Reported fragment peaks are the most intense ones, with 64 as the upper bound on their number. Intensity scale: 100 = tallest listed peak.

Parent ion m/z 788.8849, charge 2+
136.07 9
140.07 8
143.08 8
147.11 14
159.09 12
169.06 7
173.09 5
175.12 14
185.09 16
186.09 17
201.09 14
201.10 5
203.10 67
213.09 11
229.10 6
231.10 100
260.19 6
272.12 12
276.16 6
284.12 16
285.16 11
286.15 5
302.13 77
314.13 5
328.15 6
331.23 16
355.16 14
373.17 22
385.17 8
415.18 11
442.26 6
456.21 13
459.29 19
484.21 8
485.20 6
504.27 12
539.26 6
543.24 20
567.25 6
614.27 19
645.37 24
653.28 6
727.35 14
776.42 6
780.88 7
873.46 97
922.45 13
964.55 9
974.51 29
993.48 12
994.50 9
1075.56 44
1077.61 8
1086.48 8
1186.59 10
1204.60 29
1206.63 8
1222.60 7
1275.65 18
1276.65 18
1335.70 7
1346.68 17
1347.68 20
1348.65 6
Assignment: TEAAETTPMWQALK, 99%
Precursor mass error: -3.2 ppm
Bond coverage: 12 of 13
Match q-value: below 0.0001
Organism: Homo sapiens
Measured neutral mass: 1575.755 Da
Peak assignments: 143.08 [AA internal] | 147.11 [y1] | 159.09 [immonium W] | 173.09 [EA-CO internal] | 201.09 [EA internal] | 201.10 [PM-CO internal] | 203.10 [a2] | 213.09 [b2-H2O] | 229.10 [PM internal] | 231.10 [b2] | 260.19 [y2] | 272.12 [EAA internal] | 284.12 [b3-H2O] | 302.13 [b3] | 331.23 [y3] | 355.16 [b4-H2O] | 373.17 [b4] | 415.18 [PMW internal] | 459.29 [y4] | 484.21 [b5-H2O] | 543.24 [PMWQ internal] | 614.27 [PMWQA internal] | 645.37 [y5] | 727.35 [PMWQAL internal] | 776.42 [y6] | 873.46 [y7] | 974.51 [y8] | 1075.56 [y9] | 1186.59 [y10-H2O] | 1204.60 [y10] | 1275.65 [y11] | 1276.65 [y11 iso1] | 1346.68 [y12] | 1347.68 [y12 iso1]

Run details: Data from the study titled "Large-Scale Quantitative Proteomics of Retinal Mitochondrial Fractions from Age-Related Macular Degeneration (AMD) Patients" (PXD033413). The biological source of the sample is Homo sapiens. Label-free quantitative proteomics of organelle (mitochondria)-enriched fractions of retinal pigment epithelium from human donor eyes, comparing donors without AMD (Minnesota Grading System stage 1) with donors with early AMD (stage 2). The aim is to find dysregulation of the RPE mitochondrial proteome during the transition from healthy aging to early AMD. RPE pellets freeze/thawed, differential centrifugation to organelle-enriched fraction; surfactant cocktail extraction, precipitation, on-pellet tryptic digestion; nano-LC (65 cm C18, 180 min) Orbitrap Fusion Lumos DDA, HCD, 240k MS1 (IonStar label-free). Sample details: material: retinal pigment epithelium, organelle-enriched fraction; clinical group: no AMD (Minnesota Grading System stage 1). The digest was prepared with trypsin. The instrument was Orbitrap Fusion Lumos.